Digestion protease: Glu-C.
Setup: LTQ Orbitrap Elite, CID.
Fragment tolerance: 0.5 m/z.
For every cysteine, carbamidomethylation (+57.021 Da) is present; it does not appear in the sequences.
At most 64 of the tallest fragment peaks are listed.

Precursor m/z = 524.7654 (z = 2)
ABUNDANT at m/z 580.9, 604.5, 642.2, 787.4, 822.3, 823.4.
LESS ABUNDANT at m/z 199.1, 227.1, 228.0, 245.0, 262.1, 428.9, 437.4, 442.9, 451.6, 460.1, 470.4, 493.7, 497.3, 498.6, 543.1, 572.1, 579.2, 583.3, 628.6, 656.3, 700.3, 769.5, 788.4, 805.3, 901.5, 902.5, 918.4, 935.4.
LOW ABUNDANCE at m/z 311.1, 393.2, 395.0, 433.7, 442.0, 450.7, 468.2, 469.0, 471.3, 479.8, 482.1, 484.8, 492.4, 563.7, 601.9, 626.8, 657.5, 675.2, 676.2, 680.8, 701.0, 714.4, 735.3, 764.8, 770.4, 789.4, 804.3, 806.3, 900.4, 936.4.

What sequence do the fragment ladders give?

The precursor is at m/z 524.7654, its charge is 2+, and its neutral mass is 1047.516 Da.

The y series is read from the C-terminus and starts from water plus a proton (19.018):
y2 262.1: +243.1 = a gap that may be D + K/Q, or E + N, or G + W, or R + S (this step gives no order)
y3 393.2: +131.1 = M
y4 579.2: +186.0 = W
y5 735.3: +156.1 = R
y6 822.3: +87.0 = S
y7 935.4: +113.1 = L/I
MH+ exceeds the last y ion by 113.1, corresponding to L/I

With a proton (1.007) as the starting point, the b ladder from the N-terminus reads:
b2 227.1: +226.1 = a gap that may be E + P, or L/I + L/I (this step gives no order)
b4 470.4: +243.3 = a gap that may be D + K/Q, or E + N, or G + W, or R + S (this step gives no order)
b5 656.3: +185.9 = W
b6 787.4: +131.1 = M
b7 901.5: +114.1 = N
From the final b ion to the whole peptide (MH+ minus water): 129.0 = E

The spectrum matches ILSRWMNE, whose calculated mass is 1047.517 Da. Caveat: nothing in these steps tells L from I.

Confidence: 99%
Identified fragments: 822.3 -> y6; 787.4 -> b6; 823.4 -> y6 M+1; 199.1 -> a2; 788.4 -> b6 M+1; 227.1 -> b2; 262.1 -> y2; 901.5 -> b7; 245.0 -> y2-NH3; 902.5 -> b7 M+1; 470.4 -> b4; 805.3 -> y6-NH3; 656.3 -> b5; 935.4 -> y7; 918.4 -> y7-NH3; 579.2 -> y4; 769.5 -> b6-H2O; 735.3 -> y5; 393.2 -> y3; 468.2 -> y7++; 936.4 -> y7 M+1; 657.5 -> b5 M+1; 471.3 -> b4 M+1; 804.3 -> y6-H2O; 806.3 -> y6-NH3 M+1